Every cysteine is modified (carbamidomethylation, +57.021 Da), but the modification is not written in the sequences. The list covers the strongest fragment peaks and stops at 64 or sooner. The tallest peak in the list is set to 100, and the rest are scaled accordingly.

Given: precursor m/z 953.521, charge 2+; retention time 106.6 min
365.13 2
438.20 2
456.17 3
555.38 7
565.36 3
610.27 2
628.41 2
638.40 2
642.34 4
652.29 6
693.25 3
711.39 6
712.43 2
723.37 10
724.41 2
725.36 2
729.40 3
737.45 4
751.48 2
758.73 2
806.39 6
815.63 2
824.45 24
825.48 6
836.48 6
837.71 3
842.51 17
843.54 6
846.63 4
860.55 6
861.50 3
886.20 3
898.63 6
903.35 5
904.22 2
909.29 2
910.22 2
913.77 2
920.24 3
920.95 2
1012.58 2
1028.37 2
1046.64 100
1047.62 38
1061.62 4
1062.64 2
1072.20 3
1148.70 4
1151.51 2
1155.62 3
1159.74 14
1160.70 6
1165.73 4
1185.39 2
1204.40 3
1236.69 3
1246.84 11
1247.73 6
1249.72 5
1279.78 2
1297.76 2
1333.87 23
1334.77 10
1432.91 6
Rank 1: DVTGTVSSIPLIASSIMSK
Match probability: 90%
Modified residues: none | Formula: C82H144N20O29S | Bond coverage: 11 of 18 | Observed mass: 1905.027 Da | Order not fixed by the main ion series: D1-V2, T3-T5, P10-L11, S15-I16, M17-K19
Fragment matches:
365.13 2 y3
438.20 2 ?
456.17 3 b5-H2O
555.38 7 b6-H2O
565.36 3 y5
610.27 2 ?
628.41 2 ?
638.40 2 ?
642.34 4 b7-H2O
652.29 6 y6
693.25 3 ?
711.39 6 ?
712.43 2 ?
723.37 10 y7
724.41 2 y7 isotope
725.36 2 ?
729.40 3 b8-H2O
737.45 4 ?
751.48 2 ?
758.73 2 ?
806.39 6 ?
815.63 2 ?
824.45 24 ?
825.48 6 ?
836.48 6 y8
837.71 3 ?
842.51 17 b9-H2O
843.54 6 b9-H2O isotope
846.63 4 y17^2
860.55 6 b9
861.50 3 b9 isotope
886.20 3 ?
898.63 6 ?
903.35 5 ?
904.22 2 ?
909.29 2 ?
910.22 2 ?
913.77 2 ?
920.24 3 ?
920.95 2 ?
1012.58 2 ?
1028.37 2 ?
1046.64 100 y10
1047.62 38 y10 isotope
1061.62 4 ?
1062.64 2 ?
1072.20 3 ?
1148.70 4 ?
1151.51 2 ?
1155.62 3 ?
1159.74 14 y11
1160.70 6 y11 isotope
1165.73 4 b12-H2O
1185.39 2 ?
1204.40 3 ?
1236.69 3 b13-H2O
1246.84 11 y12
1247.73 6 y12 isotope
1249.72 5 ?
1279.78 2 ?
1297.76 2 ?
1333.87 23 y13
1334.77 10 y13 isotope
1432.91 6 y14

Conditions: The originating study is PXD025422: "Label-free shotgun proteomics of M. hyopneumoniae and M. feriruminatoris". Organisms in this study: Mesomycoplasma hyopneumoniae 232 and Mycoplasma feriruminatoris. Experimental condition: strain: 232; material: cells; medium: Hayflick medium without glucose with 0.5% sodium pyruvate; time: 48 h growth. The proteins were cleaved with trypsin. Mass spectrometer: LTQ Orbitrap Velos. Fragmentation method: CID. Expect fragment mass errors of up to 0.5 m/z.